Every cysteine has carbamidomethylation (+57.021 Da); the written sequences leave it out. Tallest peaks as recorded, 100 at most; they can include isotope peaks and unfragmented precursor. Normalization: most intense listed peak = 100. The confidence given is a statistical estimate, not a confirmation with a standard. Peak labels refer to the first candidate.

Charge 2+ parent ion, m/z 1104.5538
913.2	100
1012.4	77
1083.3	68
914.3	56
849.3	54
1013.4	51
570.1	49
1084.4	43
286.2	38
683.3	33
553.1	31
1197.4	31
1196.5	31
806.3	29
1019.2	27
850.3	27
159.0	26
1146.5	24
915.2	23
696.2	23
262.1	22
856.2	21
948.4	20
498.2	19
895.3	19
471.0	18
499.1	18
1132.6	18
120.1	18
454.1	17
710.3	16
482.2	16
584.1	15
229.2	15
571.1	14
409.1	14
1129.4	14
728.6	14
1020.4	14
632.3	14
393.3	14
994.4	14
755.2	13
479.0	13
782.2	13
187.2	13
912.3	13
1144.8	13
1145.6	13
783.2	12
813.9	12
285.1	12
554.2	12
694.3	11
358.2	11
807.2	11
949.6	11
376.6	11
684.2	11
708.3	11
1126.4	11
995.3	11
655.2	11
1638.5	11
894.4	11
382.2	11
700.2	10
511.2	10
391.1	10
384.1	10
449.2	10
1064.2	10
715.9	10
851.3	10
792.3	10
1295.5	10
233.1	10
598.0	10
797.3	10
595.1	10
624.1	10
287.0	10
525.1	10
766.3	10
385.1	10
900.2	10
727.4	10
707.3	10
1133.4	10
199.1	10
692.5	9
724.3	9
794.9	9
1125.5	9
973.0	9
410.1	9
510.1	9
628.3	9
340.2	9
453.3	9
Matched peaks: 262.1: y2 +SR, 409.1: y3 +M(+15.99), 510.1: y4 +T, 696.2: y6 +SV, 856.2: y7 +C, 913.2: y8 +G, 1083.3: y10 +AV, 1196.5: y11 +L, 1295.5: y12 +V, 912.3: y17++, 286.2: b3 +ADV, 499.1: b5 +VN, 570.1: b6 +A, 683.3: b7 +I, 1125.5: b11, 482.2: b5-NH3, 553.1: b6-NH3, 766.3: b8-H2O, 994.4: b10-H2O, 159.0: a2, 655.2: a7, 895.3: b9-H2O or y8-H2O, 1012.4: y9 or b10, 554.2: b6-NH3 isotope, 571.1: b6 isotope, 684.2: b7 isotope, 914.3: y8 isotope, 1084.4: y10 isotope
Best hit: ADVVNAITEVLAVGCSVTM(+15.99)SR
Conf.: 0.99
Also possible: none close
Elemental formula: C91H158N26O33S2; Calculated monoisotopic mass: 2207.0926 Da; Precursor mass error: +0.2 ppm; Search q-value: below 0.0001; Protein match: Integrator complex subunit 1 (IntS1, Q9W1C5); Position in protein: 1323-1343; Observed mass: 2207.093 Da; Residues whose order the peaks leave open: A1-V3, T8-E9, A12-V13, S16-V17, S20-R21

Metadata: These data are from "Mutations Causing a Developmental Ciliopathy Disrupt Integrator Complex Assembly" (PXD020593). Species in the dataset: Drosophila melanogaster and Homo sapiens. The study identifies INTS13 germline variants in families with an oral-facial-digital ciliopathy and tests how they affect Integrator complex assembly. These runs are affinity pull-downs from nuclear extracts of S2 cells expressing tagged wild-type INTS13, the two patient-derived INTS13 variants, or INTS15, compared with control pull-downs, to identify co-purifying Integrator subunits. Recorded for this sample: strain: S2. Proteolysis was carried out with trypsin. Spectra from Orbitrap Fusion. Fragment tolerance: 0.5 m/z.